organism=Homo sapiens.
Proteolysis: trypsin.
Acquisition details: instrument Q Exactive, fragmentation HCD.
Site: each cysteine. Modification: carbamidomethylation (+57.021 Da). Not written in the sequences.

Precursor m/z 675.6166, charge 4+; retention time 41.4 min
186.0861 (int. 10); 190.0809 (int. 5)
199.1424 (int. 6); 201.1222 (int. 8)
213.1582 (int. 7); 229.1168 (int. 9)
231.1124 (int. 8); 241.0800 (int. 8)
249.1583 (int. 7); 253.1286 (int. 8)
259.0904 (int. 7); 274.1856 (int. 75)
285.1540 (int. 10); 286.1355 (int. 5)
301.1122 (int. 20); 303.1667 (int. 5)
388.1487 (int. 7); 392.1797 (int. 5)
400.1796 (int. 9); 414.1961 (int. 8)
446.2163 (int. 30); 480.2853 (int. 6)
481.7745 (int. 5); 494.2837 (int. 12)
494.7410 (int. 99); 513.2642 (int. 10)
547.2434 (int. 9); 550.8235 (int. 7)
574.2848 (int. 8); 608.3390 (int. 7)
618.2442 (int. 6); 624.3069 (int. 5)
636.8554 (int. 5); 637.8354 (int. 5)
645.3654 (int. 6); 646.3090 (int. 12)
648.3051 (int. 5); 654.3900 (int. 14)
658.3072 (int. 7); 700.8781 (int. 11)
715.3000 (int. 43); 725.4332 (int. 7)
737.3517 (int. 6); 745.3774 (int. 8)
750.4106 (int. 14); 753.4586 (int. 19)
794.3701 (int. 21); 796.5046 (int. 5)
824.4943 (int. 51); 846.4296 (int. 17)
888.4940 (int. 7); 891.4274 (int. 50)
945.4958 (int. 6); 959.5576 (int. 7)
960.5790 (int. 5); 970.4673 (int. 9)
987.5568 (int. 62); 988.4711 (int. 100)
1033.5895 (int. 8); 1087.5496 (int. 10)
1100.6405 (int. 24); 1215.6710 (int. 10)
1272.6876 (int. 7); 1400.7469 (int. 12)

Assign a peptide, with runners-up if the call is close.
{"VVLRGEVAYIDGQVLVPPGYGQDVR": "confident"}

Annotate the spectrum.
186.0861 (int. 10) [internal GQ]; 190.0809 (int. 5) [n/a]
199.1424 (int. 6) [b2]; 201.1222 (int. 8) [internal EV-CO]
213.1582 (int. 7) [internal VL]; 229.1168 (int. 9) [internal EV]
231.1124 (int. 8) [n/a]; 241.0800 (int. 8) [n/a]
249.1583 (int. 7) [n/a]; 253.1286 (int. 8) [n/a]
259.0904 (int. 7) [n/a]; 274.1856 (int. 75) [y2]
285.1540 (int. 10) [internal GQV]; 286.1355 (int. 5) [n/a]
301.1122 (int. 20) [internal DGQ]; 303.1667 (int. 5) [n/a]
388.1487 (int. 7) [n/a]; 392.1797 (int. 5) [internal YID]
400.1796 (int. 9) [internal DGQV]; 414.1961 (int. 8) [internal IDGQ]
446.2163 (int. 30) [y8^2+]; 480.2853 (int. 6) [n/a]
481.7745 (int. 5) [n/a]; 494.2837 (int. 12) [b9^2+]
494.7410 (int. 99) [y9^2+]; 513.2642 (int. 10) [n/a]
547.2434 (int. 9) [n/a]; 550.8235 (int. 7) [b10^2+]
574.2848 (int. 8) [y5]; 608.3390 (int. 7) [b11^2+]
618.2442 (int. 6) [internal PGYGQD]; 624.3069 (int. 5) [n/a]
636.8554 (int. 5) [b12^2+]; 637.8354 (int. 5) [n/a]
645.3654 (int. 6) [n/a]; 646.3090 (int. 12) [n/a]
648.3051 (int. 5) [n/a]; 654.3900 (int. 14) [b6]
658.3072 (int. 7) [n/a]; 700.8781 (int. 11) [b13^2+]
715.3000 (int. 43) [n/a]; 725.4332 (int. 7) [n/a]
737.3517 (int. 6) [y6]; 745.3774 (int. 8) [n/a]
750.4106 (int. 14) [b14^2+]; 753.4586 (int. 19) [b7]
794.3701 (int. 21) [y7]; 796.5046 (int. 5) [a8]
824.4943 (int. 51) [b8]; 846.4296 (int. 17) [n/a]
888.4940 (int. 7) [n/a]; 891.4274 (int. 50) [y8]
945.4958 (int. 6) [n/a]; 959.5576 (int. 7) [a9]
960.5790 (int. 5) [n/a]; 970.4673 (int. 9) [y9-H2O]
987.5568 (int. 62) [b9]; 988.4711 (int. 100) [y9]
1033.5895 (int. 8) [n/a]; 1087.5496 (int. 10) [y10]
1100.6405 (int. 24) [b10]; 1215.6710 (int. 10) [b11]
1272.6876 (int. 7) [b12]; 1400.7469 (int. 12) [b13]

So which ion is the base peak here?
m/z 988.4711, ion y9, the last 9 residues (PPGYGQDVR), charge 1+.